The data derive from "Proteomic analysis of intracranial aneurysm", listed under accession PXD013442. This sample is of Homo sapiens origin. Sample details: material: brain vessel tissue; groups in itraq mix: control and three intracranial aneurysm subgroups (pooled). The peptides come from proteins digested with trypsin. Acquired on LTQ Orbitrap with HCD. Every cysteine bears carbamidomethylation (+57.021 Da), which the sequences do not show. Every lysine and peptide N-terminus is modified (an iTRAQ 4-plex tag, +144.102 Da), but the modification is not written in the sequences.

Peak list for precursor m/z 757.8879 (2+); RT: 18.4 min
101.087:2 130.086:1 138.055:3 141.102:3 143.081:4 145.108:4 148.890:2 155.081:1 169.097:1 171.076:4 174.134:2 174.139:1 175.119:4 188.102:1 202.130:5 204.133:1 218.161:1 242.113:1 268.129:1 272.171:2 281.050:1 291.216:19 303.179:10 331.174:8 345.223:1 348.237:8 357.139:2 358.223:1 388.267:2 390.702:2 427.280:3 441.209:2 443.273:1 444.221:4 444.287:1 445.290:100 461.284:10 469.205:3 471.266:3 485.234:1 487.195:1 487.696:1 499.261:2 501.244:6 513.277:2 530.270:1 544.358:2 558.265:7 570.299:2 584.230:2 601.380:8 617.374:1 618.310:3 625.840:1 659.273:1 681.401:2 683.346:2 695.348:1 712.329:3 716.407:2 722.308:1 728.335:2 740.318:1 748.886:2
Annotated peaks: 291.216 y1 +K; 348.237 y2 +G; 445.290 y3 +P; 544.358 y4 +V; 601.380 y5 +G; 716.407 y6 +D; 202.130 b1 +G; 331.174 b2 +E; 444.221 b3 +P[Oxidation]; 501.244 b4 +G; 558.265 b5 +G; 728.335 b7 +P[Oxidation]G; 427.280 y3-H2O; 499.261 y10-NH3++; 174.134 a1; 303.179 a2; 530.270 a5; 748.886 precursor-H2O++; 143.081 int P[Oxidation]G-CO; 155.081 int PG; 171.076 int P[Oxidation]G; 242.113 int P[Oxidation]GA; 357.139 int EP[Oxidation]GG; 469.205 int P[Oxidation]GGP[Oxidation]GA; 145.108 tag ion
Sequence: GEP[Oxidation]GGP[Oxidation]GADGVPGK
Est. probability: 0.75
Neutral mass: 1513.761 Da